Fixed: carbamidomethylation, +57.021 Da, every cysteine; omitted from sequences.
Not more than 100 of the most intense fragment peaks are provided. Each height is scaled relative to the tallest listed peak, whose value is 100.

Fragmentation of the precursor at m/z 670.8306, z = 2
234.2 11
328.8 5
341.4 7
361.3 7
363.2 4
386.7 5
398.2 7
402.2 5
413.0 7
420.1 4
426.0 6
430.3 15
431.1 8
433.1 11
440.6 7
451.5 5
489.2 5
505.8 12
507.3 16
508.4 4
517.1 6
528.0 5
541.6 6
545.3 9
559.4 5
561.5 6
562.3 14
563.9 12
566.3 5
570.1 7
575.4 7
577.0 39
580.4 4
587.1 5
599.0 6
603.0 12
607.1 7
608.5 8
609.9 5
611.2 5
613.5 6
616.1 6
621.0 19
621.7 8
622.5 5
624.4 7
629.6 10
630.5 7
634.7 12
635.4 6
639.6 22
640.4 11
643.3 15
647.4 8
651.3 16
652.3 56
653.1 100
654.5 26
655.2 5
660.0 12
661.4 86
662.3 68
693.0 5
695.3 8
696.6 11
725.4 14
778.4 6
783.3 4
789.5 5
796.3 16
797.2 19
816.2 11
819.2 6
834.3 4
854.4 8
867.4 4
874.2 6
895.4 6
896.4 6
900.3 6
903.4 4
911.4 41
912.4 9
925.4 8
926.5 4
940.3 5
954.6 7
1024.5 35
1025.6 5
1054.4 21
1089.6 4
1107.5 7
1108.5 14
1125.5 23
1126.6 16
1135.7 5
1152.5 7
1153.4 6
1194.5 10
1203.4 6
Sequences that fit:
1. TSQLDTSTSSVSK 99%
Precursor mass error: -0.0 ppm
Bond coverage: 8 of 12
From protein: Thylakoid membrane protein slr0575 (KP509_36G020000, A0A8T2QA67)
Species: Ceratopteris richardii
Precursor neutral mass: 1339.647 Da
Peak annotations:
ion	m/z
y2	234.2
b4	430.3
y5	507.3
y5 isotope	508.4
b5	545.3
y11++	577.0
precursor-H2O++	661.4
y7	695.3
y8-H2O	778.4
y8	796.3
b8	834.3
b9-H2O	903.4
y9	911.4
y9 isotope	912.4
y10	1024.5
y10 isotope	1025.6
b11-H2O	1089.6
b11	1107.5
y11	1152.5
y11 isotope	1153.4
b12	1194.5

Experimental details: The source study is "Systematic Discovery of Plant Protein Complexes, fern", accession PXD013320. The origin of the sample is Ceratopteris richardii. Conditions of this sample: run type: fraction series; material: frond extract; extract: native extract, size exclusion chromatography. Enzyme: trypsin. Instrument | Orbitrap Fusion. Expect fragment mass errors of up to 0.5 m/z.